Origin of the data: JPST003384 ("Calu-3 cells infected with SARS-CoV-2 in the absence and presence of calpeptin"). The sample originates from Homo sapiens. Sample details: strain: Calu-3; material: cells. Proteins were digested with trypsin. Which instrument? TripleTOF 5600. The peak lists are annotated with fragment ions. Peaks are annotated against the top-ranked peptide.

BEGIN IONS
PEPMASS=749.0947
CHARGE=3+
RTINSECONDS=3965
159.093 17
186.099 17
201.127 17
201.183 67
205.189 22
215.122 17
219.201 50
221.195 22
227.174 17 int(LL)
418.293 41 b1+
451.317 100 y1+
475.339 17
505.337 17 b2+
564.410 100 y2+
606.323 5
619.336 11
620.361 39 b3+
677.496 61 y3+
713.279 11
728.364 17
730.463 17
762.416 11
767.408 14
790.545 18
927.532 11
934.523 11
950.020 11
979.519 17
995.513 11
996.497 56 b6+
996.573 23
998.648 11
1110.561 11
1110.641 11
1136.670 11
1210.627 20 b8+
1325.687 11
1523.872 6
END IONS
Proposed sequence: [+304.2054]-LSDFNDITNMLLLK[+304.2054]
Conf.: 0.99
Could also be: -
Modified residues: an iTRAQ 8-plex tag on the N-terminus and an iTRAQ 8-plex tag on K14
Elemental formula: C87[13C]14H169N23[15N]2O29S
Matched intensity: 48%